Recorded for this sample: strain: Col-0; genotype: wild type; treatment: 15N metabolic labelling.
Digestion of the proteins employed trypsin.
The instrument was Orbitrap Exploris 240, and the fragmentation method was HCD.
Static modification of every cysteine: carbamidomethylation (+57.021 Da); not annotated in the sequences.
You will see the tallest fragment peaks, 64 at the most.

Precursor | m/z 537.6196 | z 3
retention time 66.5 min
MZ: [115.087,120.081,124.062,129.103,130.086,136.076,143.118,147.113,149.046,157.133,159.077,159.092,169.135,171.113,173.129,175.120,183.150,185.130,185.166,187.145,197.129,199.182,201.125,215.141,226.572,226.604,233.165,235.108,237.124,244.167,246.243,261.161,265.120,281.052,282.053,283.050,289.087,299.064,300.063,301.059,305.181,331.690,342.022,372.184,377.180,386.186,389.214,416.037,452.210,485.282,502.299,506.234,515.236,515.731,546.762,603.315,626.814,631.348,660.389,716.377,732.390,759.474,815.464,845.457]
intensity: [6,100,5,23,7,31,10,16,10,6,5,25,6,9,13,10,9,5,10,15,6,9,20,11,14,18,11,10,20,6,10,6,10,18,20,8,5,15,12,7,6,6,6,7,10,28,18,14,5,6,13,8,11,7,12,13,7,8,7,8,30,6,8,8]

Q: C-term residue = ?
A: The residue is lysine (K).

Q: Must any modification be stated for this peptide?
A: Negative.

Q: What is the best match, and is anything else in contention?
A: TYWTTLITEINQK
Confidence in the match: 0.99
Other possibilities: none

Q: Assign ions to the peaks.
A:
136.076  imm. Y
732.390  y6+
159.092  imm. W
129.103  y1-H2O+
237.124  a2+
389.214  y3+
147.113  y1+
502.299  y4+
265.120  b2+
631.348  y5+
372.184  y3-NH3+
130.086  y1-NH3+

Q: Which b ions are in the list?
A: b2.

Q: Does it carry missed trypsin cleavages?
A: None.